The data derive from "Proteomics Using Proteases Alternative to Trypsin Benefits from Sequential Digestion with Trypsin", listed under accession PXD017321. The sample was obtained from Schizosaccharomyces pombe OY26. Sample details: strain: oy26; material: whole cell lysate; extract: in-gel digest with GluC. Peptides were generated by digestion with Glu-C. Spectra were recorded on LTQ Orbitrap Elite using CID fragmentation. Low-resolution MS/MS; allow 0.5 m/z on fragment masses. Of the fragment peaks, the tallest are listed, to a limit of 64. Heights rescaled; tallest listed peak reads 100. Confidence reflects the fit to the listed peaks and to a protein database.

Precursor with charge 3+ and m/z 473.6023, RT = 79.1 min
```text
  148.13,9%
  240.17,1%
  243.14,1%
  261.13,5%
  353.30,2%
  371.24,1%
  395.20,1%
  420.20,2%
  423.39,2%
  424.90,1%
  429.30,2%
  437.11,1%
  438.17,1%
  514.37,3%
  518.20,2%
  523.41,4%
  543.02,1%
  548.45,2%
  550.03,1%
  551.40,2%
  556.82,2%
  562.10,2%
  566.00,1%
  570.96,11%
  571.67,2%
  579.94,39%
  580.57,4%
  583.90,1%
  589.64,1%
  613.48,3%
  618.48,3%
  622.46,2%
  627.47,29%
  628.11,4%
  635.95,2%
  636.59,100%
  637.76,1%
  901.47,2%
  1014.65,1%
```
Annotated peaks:
b12++ 636.59
b11++ 579.94
b12-H2O++ 627.47
b11-H2O++ 570.96
y1+ 148.13
y2+ 261.13
b10++ 523.41
b10-H2O++ 514.37
y5+ 562.10
b8++ 429.30
Peptide call: EKLSGKITGMLLE, 0.90
PTMs: none; Error: +0.0 ppm; Share of listed intensity explained: 80%; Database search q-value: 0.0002; Observed mass: 1417.785 Da; Residues whose order the peaks leave open: E1-T8, G9-M10